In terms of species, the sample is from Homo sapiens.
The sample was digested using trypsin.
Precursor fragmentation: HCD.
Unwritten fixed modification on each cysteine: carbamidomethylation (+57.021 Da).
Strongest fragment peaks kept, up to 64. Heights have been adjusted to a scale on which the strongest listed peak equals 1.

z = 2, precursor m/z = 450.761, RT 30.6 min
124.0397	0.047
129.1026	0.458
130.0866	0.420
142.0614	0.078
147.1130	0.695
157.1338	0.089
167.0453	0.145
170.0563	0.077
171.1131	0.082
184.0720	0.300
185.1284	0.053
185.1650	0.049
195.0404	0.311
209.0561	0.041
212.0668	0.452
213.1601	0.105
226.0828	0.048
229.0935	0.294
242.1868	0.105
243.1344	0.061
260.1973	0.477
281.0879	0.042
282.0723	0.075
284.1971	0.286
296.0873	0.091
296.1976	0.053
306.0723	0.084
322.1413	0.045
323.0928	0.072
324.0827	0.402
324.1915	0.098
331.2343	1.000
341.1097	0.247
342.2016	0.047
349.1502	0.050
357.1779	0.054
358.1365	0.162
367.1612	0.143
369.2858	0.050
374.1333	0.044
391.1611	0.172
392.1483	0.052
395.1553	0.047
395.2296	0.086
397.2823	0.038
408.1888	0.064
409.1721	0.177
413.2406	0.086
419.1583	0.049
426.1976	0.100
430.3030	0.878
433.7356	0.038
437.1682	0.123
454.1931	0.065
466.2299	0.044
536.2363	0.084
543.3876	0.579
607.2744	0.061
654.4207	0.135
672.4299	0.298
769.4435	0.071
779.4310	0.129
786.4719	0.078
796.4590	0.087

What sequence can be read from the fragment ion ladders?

The precursor sits at m/z 450.761 with charge 2+, so the neutral mass is 899.507 Da.

Reading from the C-terminal end, the y series starts at water plus a proton (19.018):
y1 147.1130: +128.0952 = K
y2 260.1973: +113.0843 = L/I
y3 331.2343: +71.0370 = A
y4 430.3030: +99.0687 = V
y5 543.3876: +113.0846 = L/I
y6 672.4299: +129.0423 = E
y7 786.4719: +114.0420 = N
Remaining mass between the last y ion and MH+: 114.04 = N

Reading from the N-terminal end, the b series starts at a proton (1.007):
b2 229.0935: +228.0862 = a gap consistent with M + P, or N + N
b3 358.1365: +129.0430 = E

The spectrum matches NNELVALK, whose calculated mass is 899.508 Da. These steps cannot tell L from I.

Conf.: almost certain, 99%
Matched peaks:
mz,ion
331.2343,y3+
430.3030,y4+
147.1130,y1+
543.3876,y5+
260.1973,y2+
129.1026,y1-H2O+
212.0668,b2-NH3+
130.0866,y1-NH3+
672.4299,y6+
229.0935,b2+
284.1971,int LVA
341.1097,b3-NH3+
358.1365,b3+
654.4207,y6-H2O+
213.1601,int LV
242.1868,y2-H2O+
324.1915,int ELV-H2O
157.1338,int AL-CO
413.2406,int ELVA
171.1131,int VA
786.4719,y7+
769.4435,y7-NH3+
454.1931,b4-NH3+
243.1344,int EL
357.1779,int NEL
185.1284,int AL
185.1650,int LV-CO
342.2016,int ELV
397.2823,int LVAL